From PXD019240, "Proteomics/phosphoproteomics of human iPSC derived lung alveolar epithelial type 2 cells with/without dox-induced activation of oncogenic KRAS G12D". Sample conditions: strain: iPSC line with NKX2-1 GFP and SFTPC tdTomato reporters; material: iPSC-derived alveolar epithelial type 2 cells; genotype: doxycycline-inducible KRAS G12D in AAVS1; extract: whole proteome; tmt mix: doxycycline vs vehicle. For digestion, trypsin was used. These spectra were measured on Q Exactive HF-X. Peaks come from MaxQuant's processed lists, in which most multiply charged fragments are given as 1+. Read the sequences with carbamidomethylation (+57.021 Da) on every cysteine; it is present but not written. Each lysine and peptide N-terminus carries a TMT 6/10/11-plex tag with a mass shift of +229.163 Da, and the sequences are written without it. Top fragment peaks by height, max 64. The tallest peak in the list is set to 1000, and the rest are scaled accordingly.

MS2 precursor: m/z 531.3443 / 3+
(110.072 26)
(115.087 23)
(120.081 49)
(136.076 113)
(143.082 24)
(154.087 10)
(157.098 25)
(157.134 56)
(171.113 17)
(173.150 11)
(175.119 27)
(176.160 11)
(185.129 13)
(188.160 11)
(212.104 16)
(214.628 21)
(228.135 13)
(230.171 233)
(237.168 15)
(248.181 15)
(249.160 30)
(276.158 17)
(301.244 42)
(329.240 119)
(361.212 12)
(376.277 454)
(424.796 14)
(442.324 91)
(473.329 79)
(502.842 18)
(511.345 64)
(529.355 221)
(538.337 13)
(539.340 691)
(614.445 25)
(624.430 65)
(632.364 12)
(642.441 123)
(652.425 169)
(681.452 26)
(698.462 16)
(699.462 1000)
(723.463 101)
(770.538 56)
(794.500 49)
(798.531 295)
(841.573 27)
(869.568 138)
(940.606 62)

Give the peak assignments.
376.277 is y_1, 539.340 is y_2, 652.425 is y_3, 723.463 is y_4, 794.500 is y_5, 329.240 is b_1, 442.324 is b_2, 529.355 is b_3, 642.441 is b_4, 699.462 is b_5, 798.531 is b_6, 869.568 is b_7, 940.606 is b_8, 511.345 is b_3-H2O, 624.430 is b_4-H2O, 681.452 is b_5-H2O, 301.244 is a_1, 614.445 is a_4, 770.538 is a_6, 841.573 is a_7, 115.087 is AA-CO internal, 143.082 is AA internal, 157.098 is GV internal, 157.134 is AL-CO internal, 171.113 is LG internal, 185.129 is AL internal, 228.135 is GVA internal, 136.076 is Y immonium, 230.171 is intact tag

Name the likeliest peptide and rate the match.
VLSLGVAALYK
How sure: secure